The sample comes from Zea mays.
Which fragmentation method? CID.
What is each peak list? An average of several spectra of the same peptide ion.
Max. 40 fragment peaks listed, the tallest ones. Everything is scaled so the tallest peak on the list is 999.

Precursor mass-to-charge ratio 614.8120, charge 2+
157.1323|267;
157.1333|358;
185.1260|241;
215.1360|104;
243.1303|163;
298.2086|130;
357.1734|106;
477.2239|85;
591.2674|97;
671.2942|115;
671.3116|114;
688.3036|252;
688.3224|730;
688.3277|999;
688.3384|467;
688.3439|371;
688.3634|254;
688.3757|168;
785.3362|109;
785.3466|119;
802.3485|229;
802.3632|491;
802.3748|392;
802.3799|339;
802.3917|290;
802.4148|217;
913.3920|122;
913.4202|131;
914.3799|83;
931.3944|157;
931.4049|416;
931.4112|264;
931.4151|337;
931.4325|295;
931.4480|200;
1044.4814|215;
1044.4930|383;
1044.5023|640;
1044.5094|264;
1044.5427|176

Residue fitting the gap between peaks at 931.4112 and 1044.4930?
The peaks are 113.0818 apart, matching leucine or isoleucine (L/I) with residue mass 113.0841.

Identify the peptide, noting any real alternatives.
AILENPNDNTK (almost certain, 99%)

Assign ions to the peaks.
a2 157.1333, b2 185.1260, b3 298.2086, int LEN 357.1734, y4 477.2239, y5 591.2674, y6-NH3 671.2942, y6 688.3277, y7-NH3 785.3466, y7 802.3632, y8-H2O 913.3920, y8-NH3 914.3799, y8 931.4112, y9 1044.4930

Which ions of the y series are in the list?
y4, y5, y6, y7, y8 and y9.

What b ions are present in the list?
b2 and b3.

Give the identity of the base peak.
m/z 688.3277 represents y6, namely the last 6 residues (PNDNTK), charge 1+.